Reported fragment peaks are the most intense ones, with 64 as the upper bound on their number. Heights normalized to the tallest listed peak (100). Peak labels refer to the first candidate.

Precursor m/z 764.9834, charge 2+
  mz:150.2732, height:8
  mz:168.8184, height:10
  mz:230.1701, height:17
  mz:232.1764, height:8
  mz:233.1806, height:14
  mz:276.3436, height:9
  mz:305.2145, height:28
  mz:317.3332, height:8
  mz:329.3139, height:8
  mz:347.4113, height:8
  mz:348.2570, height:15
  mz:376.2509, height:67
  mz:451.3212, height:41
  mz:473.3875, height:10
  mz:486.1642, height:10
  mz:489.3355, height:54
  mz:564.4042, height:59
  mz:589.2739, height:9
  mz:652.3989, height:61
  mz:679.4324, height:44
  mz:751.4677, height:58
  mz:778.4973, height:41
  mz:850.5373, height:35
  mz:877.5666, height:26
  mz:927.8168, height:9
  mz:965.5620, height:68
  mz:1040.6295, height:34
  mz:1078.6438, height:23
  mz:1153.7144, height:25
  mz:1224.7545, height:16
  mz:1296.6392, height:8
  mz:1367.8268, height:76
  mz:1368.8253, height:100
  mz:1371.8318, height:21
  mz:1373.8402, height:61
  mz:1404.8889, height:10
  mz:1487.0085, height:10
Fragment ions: whole tag 305.2145, a1 348.2570, b1 376.2509, y1 451.3212, b2 489.3355, y2 564.4042, b3 652.3989, y3 679.4324, b4 751.4677, y4 778.4973, b5 850.5373, y5 877.5666, b6 965.5620, y6 1040.6295, b7 1078.6438, y7 1153.7144
Candidates:
1. (+304.21)-ALYVVDLK(+304.21) [almost certain]
Modified residues: a TMTpro tag on the N-terminus and a TMTpro tag on K8; Chemical formula: C60[13C]14H123N11[15N]4O18; Calculated monoisotopic mass: 1527.9522 Da; Matched intensity: 61%; Backbone bonds with an ion: 7 of 7; Neutral mass: 1527.952 Da

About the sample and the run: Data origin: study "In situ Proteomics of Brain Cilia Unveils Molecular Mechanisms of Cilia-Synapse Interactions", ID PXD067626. The origin of the sample is Mus musculus. Recorded for this sample: extract: streptavidin-enriched biotinylated proteins; fraction: fraction 8. Digestion of the proteins employed trypsin. Spectra were acquired by HCD fragmentation.